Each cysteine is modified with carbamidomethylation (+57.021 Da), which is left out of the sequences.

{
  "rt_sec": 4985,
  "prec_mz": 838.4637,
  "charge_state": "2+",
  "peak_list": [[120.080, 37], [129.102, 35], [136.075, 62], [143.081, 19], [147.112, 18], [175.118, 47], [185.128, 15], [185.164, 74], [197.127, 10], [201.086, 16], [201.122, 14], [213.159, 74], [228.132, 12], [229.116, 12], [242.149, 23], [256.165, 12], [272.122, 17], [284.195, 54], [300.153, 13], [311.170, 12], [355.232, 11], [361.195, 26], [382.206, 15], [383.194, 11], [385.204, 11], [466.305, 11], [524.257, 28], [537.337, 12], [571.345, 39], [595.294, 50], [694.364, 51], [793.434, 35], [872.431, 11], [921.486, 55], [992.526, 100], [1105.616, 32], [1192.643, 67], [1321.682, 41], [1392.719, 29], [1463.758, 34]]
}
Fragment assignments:
y8: 992.53
b2: 213.16
a2: 185.16
y10: 1192.64
imm Y: 136.08
y7: 921.49
b3: 284.20
y5: 694.36
y4: 595.29
y1: 175.12
y11: 1321.68
y6: 793.43
y13: 1463.76
y9: 1105.62
y12: 1392.72
y3: 524.26
y2: 361.20
internal-AA: 143.08
internal-AAE: 272.12
internal-AE: 201.09
internal-LA: 185.13
internal-SL: 201.12
internal-QV: 228.13
internal-LAA: 256.17
b4: 355.23
internal-LAAE: 385.20
Best hit: VLAAESLAQVVAYWR
P(correct): 99%
Competing matches: none found
Mods: none; Monoisotopic mass: 1674.9093 Da; Share of listed intensity explained: 79%; Bonds covered: 13 of 14; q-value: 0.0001; Neutral mass: 1674.913 Da

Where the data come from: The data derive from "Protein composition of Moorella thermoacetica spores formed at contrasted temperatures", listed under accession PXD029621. The analysed material came from Moorella thermoacetica ATCC 39073. The study asks how sporulation temperature affects the structure and protein composition of Moorella thermoacetica spores. Spores were produced at the optimal (55 °C) or low-limit (45 °C) temperature, and total spore protein extracts were compared by label-free shotgun proteomics on three biological replicates per temperature. Conditions of this sample: strain: ATCC 39073; material: spores; treatment: sporulation at 55 °C; medium: meat liver agar; extract: total spore protein extract. Proteins were subjected to digestion with trypsin. Mass spectrometer: Exactive Plus. Fragmentation method: HCD.